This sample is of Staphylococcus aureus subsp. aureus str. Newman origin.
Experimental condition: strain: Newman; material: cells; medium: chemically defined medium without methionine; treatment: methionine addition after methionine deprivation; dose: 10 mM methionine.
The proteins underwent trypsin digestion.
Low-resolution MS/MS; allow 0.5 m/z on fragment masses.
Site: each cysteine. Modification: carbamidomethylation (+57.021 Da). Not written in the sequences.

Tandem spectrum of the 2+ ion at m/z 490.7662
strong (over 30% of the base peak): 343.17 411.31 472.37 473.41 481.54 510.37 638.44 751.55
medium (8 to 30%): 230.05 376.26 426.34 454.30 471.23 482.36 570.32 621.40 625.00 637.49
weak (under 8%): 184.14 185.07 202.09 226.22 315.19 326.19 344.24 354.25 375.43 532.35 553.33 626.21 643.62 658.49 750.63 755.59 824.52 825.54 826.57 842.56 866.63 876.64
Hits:
  NDIQVGQAK[Label:13C(6)15N(2)], very high
PTMs: a heavy SILAC label on K9
Molecular formula: C34[13C]6H69N11[15N]2O15
Monoisotopic mass: 979.5178 Da
Precursor mass error: +0.0 ppm
Explained intensity: 68%
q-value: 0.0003
Species: Staphylococcus aureus
Order taken from the database: none
Fragment annotation:
202.09  a2
226.22  y2
230.05  b2
315.19  a3
326.19  b3-NH3
343.17  b3
354.25  y3
376.26  y7++
411.31  y4
454.30  b4-NH3
471.23  b4
481.54  parent-H2O++
510.37  y5
553.33  b5-NH3
570.32  b5
621.40  y6-NH3
638.44  y6
751.55  y7
826.57  b8
866.63  y8